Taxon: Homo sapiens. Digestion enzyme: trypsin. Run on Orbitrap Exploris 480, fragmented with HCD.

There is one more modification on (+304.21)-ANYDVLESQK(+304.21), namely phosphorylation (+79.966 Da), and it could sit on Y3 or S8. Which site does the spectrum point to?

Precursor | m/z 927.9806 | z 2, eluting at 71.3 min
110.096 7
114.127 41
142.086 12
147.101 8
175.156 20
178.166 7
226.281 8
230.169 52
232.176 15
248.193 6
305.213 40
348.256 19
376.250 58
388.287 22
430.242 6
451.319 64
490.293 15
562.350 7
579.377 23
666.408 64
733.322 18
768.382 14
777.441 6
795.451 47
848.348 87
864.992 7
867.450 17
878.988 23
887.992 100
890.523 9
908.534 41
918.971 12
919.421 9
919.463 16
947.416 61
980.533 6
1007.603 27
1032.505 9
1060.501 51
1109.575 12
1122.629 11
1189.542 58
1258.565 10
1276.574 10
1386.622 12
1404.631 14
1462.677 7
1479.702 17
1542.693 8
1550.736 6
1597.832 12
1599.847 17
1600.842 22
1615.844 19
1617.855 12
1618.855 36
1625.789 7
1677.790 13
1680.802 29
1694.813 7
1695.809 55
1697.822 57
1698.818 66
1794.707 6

(+304.21)-ANY(+79.97)DVLESQK(+304.21), with Y3 as the site. The assignment to Y3 agrees with y3 at 666.408, b4 at 848.348 and b5 at 947.416, while the assignment to S8 does not.

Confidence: very strong, 99%
Explained peaks: 451.319 is y1; 579.377 is y2; 666.408 is y3; 795.451 is y4; 908.534 is y5; 1007.603 is y6; 1122.629 is y7; 1479.702 is y9; 376.250 is b1; 490.293 is b2; 733.322 is b3; 848.348 is b4; 947.416 is b5; 1060.501 is b6; 1189.542 is b7; 1276.574 is b8; 1404.631 is b9; 562.350 is y2-NH3; 777.441 is y4-H2O; 890.523 is y5-H2O; 1462.677 is y9-NH3; 1258.565 is b8-H2O; 1386.622 is b9-H2O; 348.256 is a1; 919.421 is a5; 1032.505 is a6; 878.988 is precursor-H3PO4²⁺; 918.971 is precursor-H2O²⁺; 919.463 is precursor-NH3²⁺; 305.213 is intact tag